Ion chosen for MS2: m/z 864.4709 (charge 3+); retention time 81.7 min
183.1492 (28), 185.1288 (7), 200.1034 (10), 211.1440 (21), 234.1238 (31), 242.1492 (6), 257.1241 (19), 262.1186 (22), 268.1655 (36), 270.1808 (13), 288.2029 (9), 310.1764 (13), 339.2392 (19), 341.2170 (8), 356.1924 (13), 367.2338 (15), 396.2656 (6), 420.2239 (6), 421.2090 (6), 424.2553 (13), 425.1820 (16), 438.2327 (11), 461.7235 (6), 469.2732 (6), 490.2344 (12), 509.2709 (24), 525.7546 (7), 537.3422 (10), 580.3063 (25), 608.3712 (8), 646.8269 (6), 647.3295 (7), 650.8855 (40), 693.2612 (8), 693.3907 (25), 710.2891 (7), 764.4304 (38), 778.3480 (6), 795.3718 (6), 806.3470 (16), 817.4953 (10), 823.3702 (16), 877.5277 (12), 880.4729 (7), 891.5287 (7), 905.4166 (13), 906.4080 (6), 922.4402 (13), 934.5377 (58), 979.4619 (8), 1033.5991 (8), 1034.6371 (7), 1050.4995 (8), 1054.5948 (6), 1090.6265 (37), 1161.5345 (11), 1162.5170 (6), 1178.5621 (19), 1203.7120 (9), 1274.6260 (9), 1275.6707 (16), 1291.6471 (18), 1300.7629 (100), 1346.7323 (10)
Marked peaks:
y13: 1300.7629
y9: 934.5377
y13++: 650.8855
y7: 764.4304
y11: 1090.6265
int PLG: 268.1655
a2: 234.1238
int IP-CO: 183.1492
y5: 580.3063
y6: 693.3907
y4: 509.2709
b2: 262.1186
int IP: 211.1440
b12: 1178.5621
int GAQ: 257.1241
b13: 1291.6471
b3: 425.1820
b8: 823.3702
b8-NH3: 806.3470
int PLGV: 367.2338
int VGAQ: 356.1924
y2: 310.1764
b9: 922.4402
int GIV: 270.1808
b9-NH3: 905.4166
int PLGVG: 424.2553
b12-NH3: 1161.5345
y3: 438.2327
int PLGVGI: 537.3422
int AQ: 200.1034
b13-NH3: 1274.6260
y12: 1203.7120
y10: 1033.5991
b11: 1050.4995
b10: 979.4619
b7-NH3: 693.2612
int IVGA: 341.2170
int IA: 185.1288
b7: 710.2891
y3-H2O: 420.2239
y3-NH3: 421.2090
int QI: 242.1492
Best hit: NFYGGNGIVGAQIPLGVGIALAAQYK (very strong)
PTMs: none
Theoretical neutral mass: 2590.3908 Da
Precursor mass error: +0.0 ppm
Bonds covered: 19 of 25
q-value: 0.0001
Source protein: Pyruvate dehydrogenase E1 component subunit alpha (PSYICH_LOCUS2013, A0A9P0CGI7)
Position in protein: 158-183
Measured neutral mass: 2590.391 Da
Stretches of unproven order: N1-F2, G4-G7, G18-I19, Y25-K26

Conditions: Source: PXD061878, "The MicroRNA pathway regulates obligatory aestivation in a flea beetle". The sample under study is from Psylliodes chrysocephalus. The sample: material: whole body, adult females (pool of 4). Enzyme used for proteolysis: trypsin. Instrument = Q Exactive; fragmentation = HCD.